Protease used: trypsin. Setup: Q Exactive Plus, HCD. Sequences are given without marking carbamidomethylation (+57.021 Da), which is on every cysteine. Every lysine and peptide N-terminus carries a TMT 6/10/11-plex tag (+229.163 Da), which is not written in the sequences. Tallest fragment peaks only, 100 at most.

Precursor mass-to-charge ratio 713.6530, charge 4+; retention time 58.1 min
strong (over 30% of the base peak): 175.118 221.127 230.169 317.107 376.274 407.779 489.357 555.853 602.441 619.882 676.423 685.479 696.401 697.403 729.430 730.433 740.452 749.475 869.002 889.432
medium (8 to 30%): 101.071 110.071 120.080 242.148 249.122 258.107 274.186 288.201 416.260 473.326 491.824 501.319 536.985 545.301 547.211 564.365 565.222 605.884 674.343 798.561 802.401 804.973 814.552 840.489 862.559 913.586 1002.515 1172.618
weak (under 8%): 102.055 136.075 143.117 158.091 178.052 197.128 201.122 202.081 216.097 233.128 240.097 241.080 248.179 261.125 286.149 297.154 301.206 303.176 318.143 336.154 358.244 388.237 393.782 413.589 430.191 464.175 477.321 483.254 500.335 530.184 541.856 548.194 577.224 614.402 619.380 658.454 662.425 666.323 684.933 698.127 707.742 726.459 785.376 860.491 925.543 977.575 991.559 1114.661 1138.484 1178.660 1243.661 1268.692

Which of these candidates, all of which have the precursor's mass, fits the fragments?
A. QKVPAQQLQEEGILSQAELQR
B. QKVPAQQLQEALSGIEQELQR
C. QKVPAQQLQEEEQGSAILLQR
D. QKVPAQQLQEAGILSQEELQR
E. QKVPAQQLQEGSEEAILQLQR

D - QKVPAQQLQEAGILSQEELQR. Matches (b and y ions) = 14 for A, 17 for B, 13 for C, 22 for D and 13 for E.

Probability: 99%
Ions assigned: 101.071 (imm Q) | 102.055 (imm E) | 158.091 (y1-NH3) | 175.118 (y1) | 230.169 (intact tag) | 240.097 (EAG-H2O internal) | 242.148 (AGI internal) | 258.107 (EAG internal) | 286.149 (y2-NH3) | 297.154 (PAQ internal) | 303.176 (y2) | 358.244 (b2²⁺) | 407.779 (b3²⁺) | 416.260 (y3) | 491.824 (b5²⁺) | 545.301 (y4) | 555.853 (b6²⁺) | 619.882 (b7²⁺) | 674.343 (y5) | 676.423 (b8²⁺) | 740.452 (b9²⁺) | 785.376 (y6-NH3) | 802.401 (y6) | 804.973 (b10²⁺) | 814.552 (b3) | 840.489 (b11²⁺) | 860.491 (b12-NH3²⁺) | 869.002 (b12²⁺) | 889.432 (y7) | 925.543 (b13²⁺) | 1002.515 (y8) | 1172.618 (y10) | 1243.661 (y11)